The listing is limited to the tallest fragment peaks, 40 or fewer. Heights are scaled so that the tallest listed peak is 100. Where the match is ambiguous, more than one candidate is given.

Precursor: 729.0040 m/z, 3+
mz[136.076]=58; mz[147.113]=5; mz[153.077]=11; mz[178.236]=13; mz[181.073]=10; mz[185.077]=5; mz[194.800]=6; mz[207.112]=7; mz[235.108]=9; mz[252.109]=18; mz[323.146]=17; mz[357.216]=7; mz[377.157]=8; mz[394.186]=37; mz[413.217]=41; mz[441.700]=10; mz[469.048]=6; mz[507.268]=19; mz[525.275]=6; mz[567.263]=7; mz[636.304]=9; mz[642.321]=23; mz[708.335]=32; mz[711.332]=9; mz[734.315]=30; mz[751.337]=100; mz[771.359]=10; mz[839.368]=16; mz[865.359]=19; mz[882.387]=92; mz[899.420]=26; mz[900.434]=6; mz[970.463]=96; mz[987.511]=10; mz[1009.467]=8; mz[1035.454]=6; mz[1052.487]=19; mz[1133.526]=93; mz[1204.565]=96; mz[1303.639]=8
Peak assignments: 751.337 (b7), 1204.565 (y10), 970.463 (y8), 1133.526 (y9), 882.387 (b8), 136.076 (imm(Y)), 413.217 (y3), 394.186 (b4), 899.420 (y7), 642.321 (y5), 507.268 (b5), 1052.487 (b10), 252.109 (b2), 323.146 (b3), 153.077 (a1), 771.359 (y6), 181.073 (b1), 441.700 (b8++), 636.304 (b6), 235.108 (internal AY), 1303.639 (y11), 207.112 (y3++), 567.263 (y9++), 147.113 (y1)
First choice: (+43.01)-HAAAIEDMVAYAQETQHEK
Assignment confidence: probable, 90%
PTMs: carbamylation on the N-terminus | Explained intensity: 81% | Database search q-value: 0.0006 | Species: Spodoptera frugiperda | Neutral mass: 2183.990 Da

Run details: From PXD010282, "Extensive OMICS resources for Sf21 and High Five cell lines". The study's record names Spodoptera frugiperda and Trichoplusia ni. Sample conditions: strain: High Five; material: cells; extract: tryptic peptides, high pH reversed-phase prefractionated; method: MaxQuant Andromeda peak list, HCD FTMS. Protease used: trypsin. Fragments with a clear isotope pattern were recalculated as singly charged ions.